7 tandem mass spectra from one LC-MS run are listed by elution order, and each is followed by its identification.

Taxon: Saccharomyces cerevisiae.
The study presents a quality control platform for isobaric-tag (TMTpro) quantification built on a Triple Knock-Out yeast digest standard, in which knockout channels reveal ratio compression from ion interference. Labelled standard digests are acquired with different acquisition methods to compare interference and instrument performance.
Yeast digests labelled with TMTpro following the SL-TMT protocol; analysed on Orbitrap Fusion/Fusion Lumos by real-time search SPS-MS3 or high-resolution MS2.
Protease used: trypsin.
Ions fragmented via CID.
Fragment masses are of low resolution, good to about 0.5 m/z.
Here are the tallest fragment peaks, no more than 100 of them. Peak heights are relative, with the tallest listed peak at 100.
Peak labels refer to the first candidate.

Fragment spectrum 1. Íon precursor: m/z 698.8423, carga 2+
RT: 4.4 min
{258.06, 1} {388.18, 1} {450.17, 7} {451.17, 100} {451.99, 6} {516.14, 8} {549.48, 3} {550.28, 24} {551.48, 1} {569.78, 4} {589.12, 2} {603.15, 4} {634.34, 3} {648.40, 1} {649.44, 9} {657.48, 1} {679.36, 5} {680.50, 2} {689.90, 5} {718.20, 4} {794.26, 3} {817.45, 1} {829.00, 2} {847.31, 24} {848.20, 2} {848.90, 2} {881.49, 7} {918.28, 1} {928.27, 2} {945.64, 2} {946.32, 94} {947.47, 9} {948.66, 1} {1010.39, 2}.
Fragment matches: 451.17 = y1; 451.99 = y1 13C; 516.14 = b4; 550.28 = y2; 551.48 = y2 13C; 569.78 = y7^2+; 603.15 = b5; 634.34 = y8^2+; 679.36 = y3; 680.50 = y3 13C; 689.90 = precursor-H2O^2+; 718.20 = b6; 794.26 = y4; 847.31 = b7; 848.20 = b7 13C; 881.49 = y5; 928.27 = b8-H2O; 946.32 = b8; 947.47 = b8 13C; 1010.39 = y6
Call: [Acetyl]-SEQESDEVK[iTRAQ8plex] (99%)
Formula: C50[13C]7H93N14[15N]O25
Calculated mass: 1395.6672 Da
Intensity explained: 90%

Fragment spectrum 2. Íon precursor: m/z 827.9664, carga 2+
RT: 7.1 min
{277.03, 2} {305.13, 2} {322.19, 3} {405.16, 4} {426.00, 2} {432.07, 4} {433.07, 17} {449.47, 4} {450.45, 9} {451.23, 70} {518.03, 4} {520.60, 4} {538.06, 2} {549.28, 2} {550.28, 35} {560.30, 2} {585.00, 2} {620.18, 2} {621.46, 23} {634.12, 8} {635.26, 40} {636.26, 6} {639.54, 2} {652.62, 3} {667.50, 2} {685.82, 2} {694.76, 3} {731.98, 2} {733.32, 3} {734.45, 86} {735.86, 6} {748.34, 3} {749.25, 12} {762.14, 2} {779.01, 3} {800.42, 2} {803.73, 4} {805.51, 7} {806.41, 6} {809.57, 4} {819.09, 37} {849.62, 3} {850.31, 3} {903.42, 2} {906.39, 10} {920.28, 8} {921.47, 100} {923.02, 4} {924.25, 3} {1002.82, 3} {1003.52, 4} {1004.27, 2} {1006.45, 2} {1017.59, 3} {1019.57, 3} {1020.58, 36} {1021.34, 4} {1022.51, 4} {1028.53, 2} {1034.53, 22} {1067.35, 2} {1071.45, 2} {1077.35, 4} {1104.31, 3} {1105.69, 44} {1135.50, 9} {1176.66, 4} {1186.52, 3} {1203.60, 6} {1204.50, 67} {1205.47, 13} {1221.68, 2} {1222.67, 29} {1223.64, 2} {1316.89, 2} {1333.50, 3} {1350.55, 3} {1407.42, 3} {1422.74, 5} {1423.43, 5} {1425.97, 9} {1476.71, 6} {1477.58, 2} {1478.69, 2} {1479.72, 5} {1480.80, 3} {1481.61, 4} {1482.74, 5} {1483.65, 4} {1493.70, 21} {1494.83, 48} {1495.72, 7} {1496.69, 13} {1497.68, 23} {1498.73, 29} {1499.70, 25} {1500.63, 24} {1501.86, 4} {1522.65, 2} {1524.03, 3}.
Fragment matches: 405.16 = a1; 433.07 = b1; 451.23 = y1; 550.28 = y2; 621.46 = y3; 635.26 = b3; 636.26 = b3 13C; 734.45 = y4; 749.25 = b4; 819.09 = precursor-H2O^2+; 849.62 = y5; 903.42 = b6-H2O; 906.39 = y6; 921.47 = b6; 1003.52 = y7-NH3; 1020.58 = y7; 1034.53 = b7; 1105.69 = b8; 1135.50 = y8; 1186.52 = b9-H2O; 1204.50 = b9; 1205.47 = b9 13C; 1222.67 = y9; 1223.64 = y9 13C
Call: [iTRAQ8plex]-QSDNGDLAVK[iTRAQ8plex] (99%)
Formula: C56[13C]14H119N19[15N]2O24
Calculated mass: 1653.9147 Da
Intensity explained: 61%

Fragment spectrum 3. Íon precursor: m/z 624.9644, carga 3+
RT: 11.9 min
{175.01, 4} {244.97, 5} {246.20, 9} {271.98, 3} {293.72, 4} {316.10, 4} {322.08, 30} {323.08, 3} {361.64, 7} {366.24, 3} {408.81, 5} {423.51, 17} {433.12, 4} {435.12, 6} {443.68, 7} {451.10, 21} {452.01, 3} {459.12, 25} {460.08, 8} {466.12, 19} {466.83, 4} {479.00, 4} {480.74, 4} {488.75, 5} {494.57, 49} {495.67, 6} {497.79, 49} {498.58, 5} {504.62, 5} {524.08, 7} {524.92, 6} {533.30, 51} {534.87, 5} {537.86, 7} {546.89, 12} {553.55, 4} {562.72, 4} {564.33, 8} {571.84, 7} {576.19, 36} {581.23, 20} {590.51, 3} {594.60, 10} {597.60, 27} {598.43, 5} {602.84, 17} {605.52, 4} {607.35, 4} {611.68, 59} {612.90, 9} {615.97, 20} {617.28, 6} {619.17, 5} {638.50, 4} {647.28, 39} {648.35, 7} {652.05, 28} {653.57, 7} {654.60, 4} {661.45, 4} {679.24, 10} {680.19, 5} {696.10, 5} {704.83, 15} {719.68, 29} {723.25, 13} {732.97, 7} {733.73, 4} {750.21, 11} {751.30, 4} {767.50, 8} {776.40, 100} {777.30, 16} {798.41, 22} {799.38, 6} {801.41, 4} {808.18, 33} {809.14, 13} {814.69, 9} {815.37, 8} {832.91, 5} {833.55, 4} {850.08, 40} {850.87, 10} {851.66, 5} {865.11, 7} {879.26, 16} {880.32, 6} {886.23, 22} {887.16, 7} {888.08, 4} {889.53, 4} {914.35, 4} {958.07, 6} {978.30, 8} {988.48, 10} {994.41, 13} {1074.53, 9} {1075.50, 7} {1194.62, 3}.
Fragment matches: 175.01 = y1; 322.08 = y2; 435.12 = y3; 497.79 = b6^2+; 504.62 = y8^2+; 533.30 = b7^2+; 564.33 = y4; 597.60 = b8^2+; 679.24 = y5; 680.19 = y5 13C; 719.68 = b10^2+; 750.21 = b4; 751.30 = b4 13C; 776.40 = b11^2+; 808.18 = y6; 809.14 = y6 13C; 850.08 = b12^2+; 879.26 = y7; 880.32 = y7 13C; 994.41 = b6
Call: [iTRAQ8plex]-STEQDEAEDEIFR (90%)
Formula: C71[13C]7H121N20[15N]O32
Calculated mass: 1871.8692 Da
Intensity explained: 37%

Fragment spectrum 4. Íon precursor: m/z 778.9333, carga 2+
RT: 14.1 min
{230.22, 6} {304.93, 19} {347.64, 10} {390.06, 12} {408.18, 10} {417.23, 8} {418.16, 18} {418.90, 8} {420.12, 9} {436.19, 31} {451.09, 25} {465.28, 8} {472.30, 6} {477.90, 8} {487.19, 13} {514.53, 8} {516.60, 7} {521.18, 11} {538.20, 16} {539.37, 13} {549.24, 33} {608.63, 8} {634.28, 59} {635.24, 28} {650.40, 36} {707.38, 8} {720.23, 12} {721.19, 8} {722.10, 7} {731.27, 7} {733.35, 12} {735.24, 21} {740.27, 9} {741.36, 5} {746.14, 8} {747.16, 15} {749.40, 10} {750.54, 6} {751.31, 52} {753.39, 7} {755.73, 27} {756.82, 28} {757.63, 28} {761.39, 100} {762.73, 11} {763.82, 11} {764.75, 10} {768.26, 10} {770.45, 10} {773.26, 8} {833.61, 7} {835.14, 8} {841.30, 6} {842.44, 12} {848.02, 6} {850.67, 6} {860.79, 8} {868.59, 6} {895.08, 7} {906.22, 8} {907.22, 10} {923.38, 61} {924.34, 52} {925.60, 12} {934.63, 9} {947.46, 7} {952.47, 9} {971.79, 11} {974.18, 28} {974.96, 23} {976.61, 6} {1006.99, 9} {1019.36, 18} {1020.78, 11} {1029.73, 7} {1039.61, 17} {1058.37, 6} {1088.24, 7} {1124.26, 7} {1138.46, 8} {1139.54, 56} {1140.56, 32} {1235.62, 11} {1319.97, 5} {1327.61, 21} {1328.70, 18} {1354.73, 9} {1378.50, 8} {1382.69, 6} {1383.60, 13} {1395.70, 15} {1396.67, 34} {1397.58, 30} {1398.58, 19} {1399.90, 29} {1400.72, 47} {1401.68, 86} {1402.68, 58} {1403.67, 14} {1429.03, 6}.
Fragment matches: 390.06 = a1; 418.16 = b1; 420.12 = y3-NH3; 521.18 = y4-NH3; 538.20 = y4; 634.28 = b3; 635.24 = b3 13C; 707.38 = a4; 735.24 = b4; 923.38 = y8; 1019.36 = b7; 1139.54 = y10; 1140.56 = y10 13C; 1382.69 = b10
Call: [iTRAQ8plex]-ITDTNGITYVR (90%)
Formula: C61[13C]7H113N18[15N]O22
Calculated mass: 1555.8513 Da
Intensity explained: 20%

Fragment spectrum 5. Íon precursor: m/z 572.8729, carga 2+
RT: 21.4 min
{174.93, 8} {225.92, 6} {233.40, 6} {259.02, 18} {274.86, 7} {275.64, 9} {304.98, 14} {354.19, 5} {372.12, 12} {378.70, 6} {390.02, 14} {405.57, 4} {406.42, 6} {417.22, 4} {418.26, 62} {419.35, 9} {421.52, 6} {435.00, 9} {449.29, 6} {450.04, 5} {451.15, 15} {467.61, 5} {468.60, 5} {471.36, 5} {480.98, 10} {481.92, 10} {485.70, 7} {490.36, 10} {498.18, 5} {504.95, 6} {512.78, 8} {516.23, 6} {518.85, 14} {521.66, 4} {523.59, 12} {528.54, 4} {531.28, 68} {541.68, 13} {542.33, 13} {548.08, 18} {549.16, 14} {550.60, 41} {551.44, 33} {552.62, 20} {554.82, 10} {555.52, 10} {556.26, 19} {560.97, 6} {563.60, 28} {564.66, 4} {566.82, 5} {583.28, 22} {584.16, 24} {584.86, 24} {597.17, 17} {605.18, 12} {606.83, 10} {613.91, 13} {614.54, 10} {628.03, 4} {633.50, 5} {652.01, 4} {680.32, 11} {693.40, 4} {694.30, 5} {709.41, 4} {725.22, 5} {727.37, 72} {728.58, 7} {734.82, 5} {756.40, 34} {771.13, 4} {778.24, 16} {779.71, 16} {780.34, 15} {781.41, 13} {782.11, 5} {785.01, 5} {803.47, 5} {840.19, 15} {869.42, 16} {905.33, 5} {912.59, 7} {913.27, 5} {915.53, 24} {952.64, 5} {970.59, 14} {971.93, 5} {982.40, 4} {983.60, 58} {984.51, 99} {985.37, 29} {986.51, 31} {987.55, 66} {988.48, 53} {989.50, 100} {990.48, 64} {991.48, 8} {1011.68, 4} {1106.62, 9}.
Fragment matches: 174.93 = y1; 259.02 = y2-NH3 or y4^2+; 372.12 = y3-NH3; 418.26 = b1; 419.35 = b1 13C; 531.28 = b2; 597.17 = y5-NH3; 614.54 = y5; 709.41 = y6-H2O; 727.37 = y6; 756.40 = b4; 869.42 = b5; 952.64 = b6-H2O; 970.59 = b6
Call: [iTRAQ8plex]-ILPQLTR (98%)
Formula: C45[13C]7H93N14[15N]O13
Calculated mass: 1143.7282 Da
Intensity explained: 21%

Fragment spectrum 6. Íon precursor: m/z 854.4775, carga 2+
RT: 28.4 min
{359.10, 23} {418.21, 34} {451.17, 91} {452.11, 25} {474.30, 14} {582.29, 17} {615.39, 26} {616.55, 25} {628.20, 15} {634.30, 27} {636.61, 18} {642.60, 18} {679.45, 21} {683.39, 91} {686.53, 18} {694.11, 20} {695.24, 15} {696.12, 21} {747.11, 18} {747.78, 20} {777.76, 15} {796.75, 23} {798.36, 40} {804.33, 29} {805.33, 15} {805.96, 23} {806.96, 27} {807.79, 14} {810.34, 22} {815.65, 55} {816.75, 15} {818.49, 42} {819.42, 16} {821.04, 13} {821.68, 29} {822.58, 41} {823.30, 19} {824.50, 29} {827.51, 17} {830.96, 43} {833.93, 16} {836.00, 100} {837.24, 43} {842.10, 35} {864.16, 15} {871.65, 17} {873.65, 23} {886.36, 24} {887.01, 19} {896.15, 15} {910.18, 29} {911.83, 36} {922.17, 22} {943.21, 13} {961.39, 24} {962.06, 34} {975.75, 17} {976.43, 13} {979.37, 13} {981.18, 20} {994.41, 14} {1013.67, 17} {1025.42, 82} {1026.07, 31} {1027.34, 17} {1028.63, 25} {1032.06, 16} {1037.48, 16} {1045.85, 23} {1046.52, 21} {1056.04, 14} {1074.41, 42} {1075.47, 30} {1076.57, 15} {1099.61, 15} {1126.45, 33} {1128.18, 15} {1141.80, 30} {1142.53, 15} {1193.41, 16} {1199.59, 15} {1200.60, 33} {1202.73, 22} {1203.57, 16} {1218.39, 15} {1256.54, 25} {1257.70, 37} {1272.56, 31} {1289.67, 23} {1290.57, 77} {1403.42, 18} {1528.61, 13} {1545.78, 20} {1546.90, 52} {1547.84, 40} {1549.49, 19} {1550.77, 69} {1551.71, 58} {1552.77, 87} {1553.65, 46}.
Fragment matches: 418.21 = b1; 451.17 = y1; 452.11 = y1 13C; 582.29 = y2; 634.30 = b3; 683.39 = y3; 798.36 = y4; 961.39 = y5; 1025.42 = b6; 1074.41 = y6; 1075.47 = y6 13C; 1126.45 = b7; 1257.70 = b8; 1290.57 = y8
Call: [iTRAQ8plex]-ISELYDTMK[iTRAQ8plex] (99%)
Formula: C62[13C]14H126N16[15N]2O23S
Calculated mass: 1706.9374 Da
Intensity explained: 23%

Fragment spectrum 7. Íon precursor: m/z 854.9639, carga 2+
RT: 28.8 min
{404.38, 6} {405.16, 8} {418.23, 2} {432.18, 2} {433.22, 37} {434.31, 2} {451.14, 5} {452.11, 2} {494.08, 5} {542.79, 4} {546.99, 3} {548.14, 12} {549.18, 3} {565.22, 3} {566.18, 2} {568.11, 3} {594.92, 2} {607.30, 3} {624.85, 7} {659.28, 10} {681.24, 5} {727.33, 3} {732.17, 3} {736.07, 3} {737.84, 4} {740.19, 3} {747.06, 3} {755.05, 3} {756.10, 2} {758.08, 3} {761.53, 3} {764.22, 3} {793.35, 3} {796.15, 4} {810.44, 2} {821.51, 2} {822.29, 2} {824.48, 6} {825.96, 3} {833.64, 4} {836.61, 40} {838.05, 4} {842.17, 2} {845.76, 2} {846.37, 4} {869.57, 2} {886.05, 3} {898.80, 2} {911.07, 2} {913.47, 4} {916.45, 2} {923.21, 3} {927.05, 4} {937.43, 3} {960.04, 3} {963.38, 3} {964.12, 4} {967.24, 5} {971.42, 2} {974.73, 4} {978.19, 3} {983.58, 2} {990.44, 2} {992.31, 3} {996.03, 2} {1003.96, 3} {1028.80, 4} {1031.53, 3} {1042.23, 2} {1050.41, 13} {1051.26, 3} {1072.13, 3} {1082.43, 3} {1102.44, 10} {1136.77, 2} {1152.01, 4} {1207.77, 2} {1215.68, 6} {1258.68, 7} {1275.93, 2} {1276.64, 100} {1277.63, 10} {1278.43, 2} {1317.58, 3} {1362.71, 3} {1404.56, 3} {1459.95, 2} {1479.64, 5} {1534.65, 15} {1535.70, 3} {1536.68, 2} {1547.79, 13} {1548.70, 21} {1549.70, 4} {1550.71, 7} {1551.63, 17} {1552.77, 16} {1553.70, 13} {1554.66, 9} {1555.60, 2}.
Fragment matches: 405.16 = a1; 433.22 = b1; 434.31 = b1 13C; 494.08 = y4; 607.30 = y5; 659.28 = b3; 793.35 = y7; 916.45 = b6; 963.38 = y9; 1050.41 = y10; 1051.26 = y10 13C; 1102.44 = b8; 1215.68 = b9; 1276.64 = y12; 1277.63 = y12 13C; 1362.71 = b10; 1534.65 = b12; 1535.70 = b12 13C
Call: [iTRAQ8plex]-QPESLGSVIFGDR (99%)
Formula: C68[13C]7H121N20[15N]O24
Calculated mass: 1707.9099 Da
Intensity explained: 38%